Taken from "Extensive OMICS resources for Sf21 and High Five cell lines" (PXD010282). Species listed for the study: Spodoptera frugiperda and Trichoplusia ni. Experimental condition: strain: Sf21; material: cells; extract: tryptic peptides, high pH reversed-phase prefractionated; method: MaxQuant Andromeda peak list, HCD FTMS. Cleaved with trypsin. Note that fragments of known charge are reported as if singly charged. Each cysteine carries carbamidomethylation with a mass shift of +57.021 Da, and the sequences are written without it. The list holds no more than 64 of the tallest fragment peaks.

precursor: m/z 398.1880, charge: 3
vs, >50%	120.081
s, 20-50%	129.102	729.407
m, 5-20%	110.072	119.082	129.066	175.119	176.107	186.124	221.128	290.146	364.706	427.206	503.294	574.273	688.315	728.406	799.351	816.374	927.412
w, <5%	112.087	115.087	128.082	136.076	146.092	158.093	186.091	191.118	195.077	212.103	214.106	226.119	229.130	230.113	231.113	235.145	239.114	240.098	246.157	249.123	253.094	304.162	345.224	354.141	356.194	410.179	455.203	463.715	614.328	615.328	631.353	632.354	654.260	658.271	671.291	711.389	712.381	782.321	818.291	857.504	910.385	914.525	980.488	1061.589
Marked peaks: immonium H = 110.07; immonium R-NH3 = 112.09; immonium F = 120.08; y1-NH3 = 158.09; y1 = 175.12; int(TQ-H2O) = 212.10; y3++ = 214.11; a2 = 221.13; int(TQ) = 230.11; b2-H2O = 231.11; b2 = 249.12; int(HD) = 253.09; y2 = 290.15; y3-NH3 = 410.18; y3 = 427.21; y7-H2O++ = 463.72; y4 = 574.27; y5-NH3 = 671.29; y5 = 688.32; y6-NH3 = 799.35; y6 = 816.37; y7-NH3 = 927.41
Interpretation: FTQQNFHDR - 0.99
PTMs: none
Chemical formula: C52H73N17O16
Theoretical neutral mass: 1191.5421 Da
Intensity explained: 52%